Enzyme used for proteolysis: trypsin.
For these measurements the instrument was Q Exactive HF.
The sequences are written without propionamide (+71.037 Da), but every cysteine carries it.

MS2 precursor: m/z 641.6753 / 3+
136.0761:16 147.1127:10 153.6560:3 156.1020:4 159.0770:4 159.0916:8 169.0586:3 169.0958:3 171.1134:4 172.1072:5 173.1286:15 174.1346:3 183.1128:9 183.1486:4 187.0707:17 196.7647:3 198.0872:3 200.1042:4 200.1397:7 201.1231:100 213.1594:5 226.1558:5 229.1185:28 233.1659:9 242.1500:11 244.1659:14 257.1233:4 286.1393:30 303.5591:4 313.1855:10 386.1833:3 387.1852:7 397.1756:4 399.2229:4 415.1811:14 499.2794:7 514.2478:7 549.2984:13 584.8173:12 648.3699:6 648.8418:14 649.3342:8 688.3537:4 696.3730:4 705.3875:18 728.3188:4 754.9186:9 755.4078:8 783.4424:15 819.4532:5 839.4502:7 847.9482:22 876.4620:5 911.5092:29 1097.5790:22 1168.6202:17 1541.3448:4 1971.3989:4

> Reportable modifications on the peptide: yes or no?
None to report.

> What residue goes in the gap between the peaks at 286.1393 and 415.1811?
They sit 129.0418 apart, and that matches glutamate (E) (residue mass 129.0426).

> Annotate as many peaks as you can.
y1 = 147.1127 | int. GT = 159.0770 | imm. W = 159.0916 | int. GE-H2O = 169.0586 | int. LG = 171.1134 | int. QA-CO = 172.1072 | int. GE = 187.0707 | int. QA = 200.1042 | a2 = 201.1231 | int. VL = 213.1594 | y2-H2O = 226.1558 | b2 = 229.1185 | int. LQ = 242.1500 | y2 = 244.1659 | int. GAGA = 257.1233 | b3 = 286.1393 | int. LQA = 313.1855 | int. QAW = 386.1833 | a4 = 387.1852 | b4-H2O = 397.1756 | int. LGEV = 399.2229 | b4 = 415.1811 | y5 = 499.2794 | b5 = 514.2478 | y11²⁺ = 549.2984 | y12²⁺ = 584.8173 | y13²⁺ = 648.8418 | y14-H2O²⁺ = 696.3730 | y14²⁺ = 705.3875 | y15²⁺ = 754.9186 | b7 = 755.4078 | y8 = 783.4424 | y16²⁺ = 819.4532 | y17-NH3²⁺ = 839.4502 | y17²⁺ = 847.9482 | y10 = 911.5092 | y11 = 1097.5790 | y12 = 1168.6202

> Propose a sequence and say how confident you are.
DLGEVLQAWGAGARPGTPK (confidence 0.99)

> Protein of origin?
Coiled-coil domain-containing protein 22 (CCDC22, Q1RMI8), residues 271 to 289.

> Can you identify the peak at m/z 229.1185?
m/z 229.1185 is b2: the first 2 residues (DL), charge 1+.

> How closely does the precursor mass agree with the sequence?
Error in ppm: +1.6 (calculated m/z 641.6743).

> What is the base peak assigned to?
You are looking at a2 at m/z 201.1231, which corresponds to the first 2 residues (DL), charge 1+, minus CO.